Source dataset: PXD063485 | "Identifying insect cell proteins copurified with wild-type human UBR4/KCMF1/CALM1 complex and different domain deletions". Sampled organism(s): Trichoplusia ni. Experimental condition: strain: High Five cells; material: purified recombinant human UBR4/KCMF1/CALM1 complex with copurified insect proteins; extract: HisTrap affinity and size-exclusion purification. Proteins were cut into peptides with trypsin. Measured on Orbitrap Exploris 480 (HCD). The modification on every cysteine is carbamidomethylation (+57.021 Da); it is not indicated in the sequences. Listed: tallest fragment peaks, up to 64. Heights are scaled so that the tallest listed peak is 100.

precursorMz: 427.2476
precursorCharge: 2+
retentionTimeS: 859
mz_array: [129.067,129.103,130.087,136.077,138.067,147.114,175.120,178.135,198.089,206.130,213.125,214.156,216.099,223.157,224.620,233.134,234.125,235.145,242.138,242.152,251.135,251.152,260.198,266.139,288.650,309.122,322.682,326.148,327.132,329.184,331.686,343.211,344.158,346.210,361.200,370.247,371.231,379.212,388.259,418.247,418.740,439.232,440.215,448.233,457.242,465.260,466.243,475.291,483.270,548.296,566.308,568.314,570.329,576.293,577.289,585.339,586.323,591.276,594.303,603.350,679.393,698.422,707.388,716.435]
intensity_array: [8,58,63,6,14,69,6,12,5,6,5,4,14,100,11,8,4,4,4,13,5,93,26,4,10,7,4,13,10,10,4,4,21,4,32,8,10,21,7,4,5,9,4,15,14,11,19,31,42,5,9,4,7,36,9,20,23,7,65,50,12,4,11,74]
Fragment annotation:
y1-H2O 129.103
y1-NH3 130.087
y1 147.114
int. QS-H2O 198.089
int. LQ-CO 214.156
int. QS 216.099
a2 223.157
b4-H2O++ 224.620
int. LQ 242.152
b2 251.152
y2 260.198
b5-H2O++ 288.650
int. QSQ-H2O 326.148
int. LQS 329.184
int. QSQ 344.158
b3-H2O 361.200
y3-H2O 370.247
y3-NH3 371.231
b3 379.212
y3 388.259
parent-H2O++ 418.247
parent-NH3++ 418.740
b4-H2O 448.233
int. LQSQ 457.242
b4 466.243
y4 475.291
a5 566.308
b5-H2O 576.293
y5-H2O 585.339
y5-NH3 586.323
b5 594.303
y5 603.350
a6 679.393
y6-H2O 698.422
b6 707.388
y6 716.435
Call: HLQSQIK
Conf.: secure, 99%
PTMs: none | Calculated mass: 852.4818 Da | Share of listed intensity explained: 82% | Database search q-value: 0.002 | Protein match: transketolase (LOC113499721, A0A7E5W6G7) | Residues: 272-278 | Protein's organism: Trichoplusia ni | Order not shown by the fragments: none